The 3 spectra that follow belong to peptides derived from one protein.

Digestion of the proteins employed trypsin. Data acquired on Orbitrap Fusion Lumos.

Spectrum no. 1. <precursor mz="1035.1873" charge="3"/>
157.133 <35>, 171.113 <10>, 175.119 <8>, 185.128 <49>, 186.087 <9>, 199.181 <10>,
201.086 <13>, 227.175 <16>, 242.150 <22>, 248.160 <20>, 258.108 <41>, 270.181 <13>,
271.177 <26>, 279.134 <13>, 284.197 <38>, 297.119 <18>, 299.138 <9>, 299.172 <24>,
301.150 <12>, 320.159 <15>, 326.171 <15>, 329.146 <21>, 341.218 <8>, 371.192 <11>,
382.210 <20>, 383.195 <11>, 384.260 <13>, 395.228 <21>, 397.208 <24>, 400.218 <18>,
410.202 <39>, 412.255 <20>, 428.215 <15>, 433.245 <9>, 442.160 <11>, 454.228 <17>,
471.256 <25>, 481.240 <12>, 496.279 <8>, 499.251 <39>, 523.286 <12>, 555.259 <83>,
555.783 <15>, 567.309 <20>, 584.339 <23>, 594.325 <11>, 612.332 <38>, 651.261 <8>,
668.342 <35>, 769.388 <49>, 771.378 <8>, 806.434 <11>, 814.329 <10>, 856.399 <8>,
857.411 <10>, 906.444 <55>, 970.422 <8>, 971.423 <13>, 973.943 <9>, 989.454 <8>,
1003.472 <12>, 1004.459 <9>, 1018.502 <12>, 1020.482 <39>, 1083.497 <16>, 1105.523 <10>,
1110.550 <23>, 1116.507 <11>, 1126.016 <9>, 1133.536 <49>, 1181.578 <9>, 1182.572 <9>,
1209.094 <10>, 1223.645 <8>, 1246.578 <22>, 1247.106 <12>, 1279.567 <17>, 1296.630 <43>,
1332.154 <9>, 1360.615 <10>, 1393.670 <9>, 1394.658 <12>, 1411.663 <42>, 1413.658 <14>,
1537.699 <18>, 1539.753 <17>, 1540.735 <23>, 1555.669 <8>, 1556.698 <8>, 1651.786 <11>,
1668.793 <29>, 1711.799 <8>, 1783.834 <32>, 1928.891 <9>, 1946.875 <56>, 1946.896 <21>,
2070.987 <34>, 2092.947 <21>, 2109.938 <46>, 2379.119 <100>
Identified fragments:
ion	m/z
a2	157.133
internal GL	171.113
b2	185.128
internal GAG	186.087
internal LI-CO	199.181
internal AE	201.086
internal LI	227.175
internal AGL	242.150
y2	248.160
internal AEG	258.108
internal LGV	270.181
internal GLI	284.197
internal GAGL	299.172
internal GVY	320.159
internal AEGA	329.146
b4	371.192
y3	395.228
internal LGVY	433.245
internal YYD	442.160
a6	471.256
b6-H2O	481.240
b6	499.251
y4	555.259
a7	584.339
b7-H2O	594.325
b7	612.332
y5	668.342
y6	769.388
y7	906.444
y15²⁺	973.943
y8-NH3	1003.472
y8	1020.482
y18²⁺	1133.536
y10	1296.630
y11-H2O	1393.670
y11-NH3	1394.658
y11	1411.663
y12	1539.753
y13-NH3	1651.786
y13	1668.793
y14	1783.834
y15-H2O	1928.891
y15	1946.896
y16-NH3	2092.947
y16	2109.938
y19	2379.119
ID: IAEGAGLILGVYYDEKDYLNHTIC[+57.0215]FTK, probability 98%

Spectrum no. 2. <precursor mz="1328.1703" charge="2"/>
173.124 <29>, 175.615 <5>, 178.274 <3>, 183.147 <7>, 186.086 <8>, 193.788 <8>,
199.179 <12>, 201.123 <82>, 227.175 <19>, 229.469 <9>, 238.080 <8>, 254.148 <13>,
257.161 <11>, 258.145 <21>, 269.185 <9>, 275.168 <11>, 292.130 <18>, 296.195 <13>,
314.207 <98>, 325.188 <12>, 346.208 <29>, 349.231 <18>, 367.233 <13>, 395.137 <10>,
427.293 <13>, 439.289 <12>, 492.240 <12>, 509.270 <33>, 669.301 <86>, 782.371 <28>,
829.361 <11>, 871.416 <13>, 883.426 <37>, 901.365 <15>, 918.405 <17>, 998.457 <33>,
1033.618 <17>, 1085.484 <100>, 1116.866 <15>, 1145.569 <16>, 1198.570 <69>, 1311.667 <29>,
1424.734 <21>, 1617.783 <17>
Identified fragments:
ion	m/z
internal GQ	186.086
internal IL-CO	199.179
b2	201.123
internal IL	227.175
y2-H2O	257.161
y2-NH3	258.145
y2	275.168
b3-H2O	296.195
b3	314.207
y3	346.208
internal C[+57.0215]YA	395.137
b4	427.293
y4-NH3	492.240
y4	509.270
y5	669.301
y6	782.371
y7	883.426
y8	998.457
y9	1085.484
y10	1198.570
y11	1311.667
y12	1424.734
ID: SILIAGQDFDGNLLLSDTIC[+57.0215]YAQK, probability 99%

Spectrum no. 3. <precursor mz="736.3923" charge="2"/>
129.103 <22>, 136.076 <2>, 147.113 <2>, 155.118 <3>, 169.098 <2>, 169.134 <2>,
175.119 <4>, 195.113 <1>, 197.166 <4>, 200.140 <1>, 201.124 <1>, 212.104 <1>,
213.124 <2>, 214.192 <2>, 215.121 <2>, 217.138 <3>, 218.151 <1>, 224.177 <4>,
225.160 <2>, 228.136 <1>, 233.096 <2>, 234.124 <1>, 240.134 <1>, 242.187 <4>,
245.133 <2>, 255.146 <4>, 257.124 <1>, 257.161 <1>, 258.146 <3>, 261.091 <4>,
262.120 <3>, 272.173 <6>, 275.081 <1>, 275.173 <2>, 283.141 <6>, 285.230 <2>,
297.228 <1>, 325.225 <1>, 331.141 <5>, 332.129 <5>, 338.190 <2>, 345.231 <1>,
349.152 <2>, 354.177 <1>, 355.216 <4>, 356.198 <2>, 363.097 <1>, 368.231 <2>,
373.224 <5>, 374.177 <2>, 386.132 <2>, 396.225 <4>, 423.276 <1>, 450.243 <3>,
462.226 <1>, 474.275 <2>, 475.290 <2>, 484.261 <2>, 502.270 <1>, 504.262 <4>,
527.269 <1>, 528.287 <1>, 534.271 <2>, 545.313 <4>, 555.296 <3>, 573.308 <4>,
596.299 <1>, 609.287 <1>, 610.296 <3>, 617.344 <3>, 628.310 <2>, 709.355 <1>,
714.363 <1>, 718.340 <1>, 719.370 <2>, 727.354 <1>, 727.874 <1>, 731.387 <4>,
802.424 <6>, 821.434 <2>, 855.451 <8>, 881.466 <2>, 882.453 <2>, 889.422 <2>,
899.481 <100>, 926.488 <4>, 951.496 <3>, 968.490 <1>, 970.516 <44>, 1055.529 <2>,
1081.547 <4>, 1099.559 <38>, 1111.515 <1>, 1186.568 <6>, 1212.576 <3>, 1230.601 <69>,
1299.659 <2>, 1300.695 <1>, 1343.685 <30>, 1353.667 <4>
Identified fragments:
ion	m/z
internal AP	169.098
y1	175.119
internal NI-CO	200.140
a2	214.192
internal LM-CO	217.138
b2-H2O	224.177
b2-NH3	225.160
internal NI	228.136
internal MT	233.096
internal APA	240.134
b2	242.187
internal LM	245.133
y2-NH3	255.146
internal ME	261.091
y2	272.173
internal PAN	283.141
internal MEA	332.129
a3	345.231
internal APAN	354.177
b3-H2O	355.216
b3-NH3	356.198
b3	373.224
internal LME	374.177
internal PANI	396.225
y8²⁺	450.243
a4	474.275
b4-H2O	484.261
b4	502.270
y4	504.262
internal PANIM	527.269
a5	545.313
b5-H2O	555.296
b5	573.308
y5	617.344
internal PANIMT	628.310
y6-NH3	714.363
p-NH3²⁺	727.874
y6	731.387
y7	802.424
b8	855.451
y8-H2O	881.466
y8-NH3	882.453
y8	899.481
b9-NH3	951.496
y9	970.516
b10-H2O	1081.547
b10	1099.559
y11	1230.601
y12	1343.685
ID: KLMEAPANIMTPR, probability 99%

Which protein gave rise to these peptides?
Cytosol aminopeptidase (g.25466, A0A1B6F785, Cuerna arida).

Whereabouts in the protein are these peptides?
IAEGAGLILGVYYDEKDYLNHTICFTK (52-78), KLMEAPANIMTPR (228-240), SILIAGQDFDGNLLLSDTICYAQK (381-404).

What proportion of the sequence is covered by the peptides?
Coverage: 64 of 558 residues, 11%.